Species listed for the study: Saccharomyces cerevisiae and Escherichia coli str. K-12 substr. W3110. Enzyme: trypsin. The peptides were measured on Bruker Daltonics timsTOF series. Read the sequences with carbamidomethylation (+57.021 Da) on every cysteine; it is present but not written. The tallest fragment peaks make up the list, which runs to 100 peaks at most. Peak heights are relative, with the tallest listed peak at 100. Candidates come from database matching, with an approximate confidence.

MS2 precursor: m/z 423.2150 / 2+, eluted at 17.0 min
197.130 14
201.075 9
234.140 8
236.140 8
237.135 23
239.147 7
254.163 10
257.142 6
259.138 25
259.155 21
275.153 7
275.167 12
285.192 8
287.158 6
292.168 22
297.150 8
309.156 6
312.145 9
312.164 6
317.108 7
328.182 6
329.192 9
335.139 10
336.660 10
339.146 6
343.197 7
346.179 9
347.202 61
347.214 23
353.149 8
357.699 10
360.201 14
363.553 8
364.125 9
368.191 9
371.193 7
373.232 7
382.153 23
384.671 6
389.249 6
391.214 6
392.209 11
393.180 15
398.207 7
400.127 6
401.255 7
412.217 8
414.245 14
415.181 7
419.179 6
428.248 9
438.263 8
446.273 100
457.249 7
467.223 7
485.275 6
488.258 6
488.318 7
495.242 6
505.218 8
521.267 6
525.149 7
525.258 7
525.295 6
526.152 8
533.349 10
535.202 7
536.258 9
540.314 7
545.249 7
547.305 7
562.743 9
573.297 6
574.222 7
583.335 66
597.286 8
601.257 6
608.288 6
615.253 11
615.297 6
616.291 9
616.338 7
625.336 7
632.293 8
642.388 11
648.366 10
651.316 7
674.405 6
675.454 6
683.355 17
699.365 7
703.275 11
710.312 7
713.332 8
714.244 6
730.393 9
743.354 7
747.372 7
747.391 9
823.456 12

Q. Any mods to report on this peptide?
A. The answer is no.

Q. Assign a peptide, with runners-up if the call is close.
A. DFHVATR - 95%

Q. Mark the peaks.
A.
ion	m/z
y3 +ATR	347.202
y4 +V	446.273
y5 +H	583.335
y5(2+)	292.168
y6 +F	730.393
y2-NH3	259.138
y3-H2O	329.192
b3-H2O	382.153

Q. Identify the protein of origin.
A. Beta-galactosidase (lacZ, P00722, Escherichia coli), residues 225 to 231.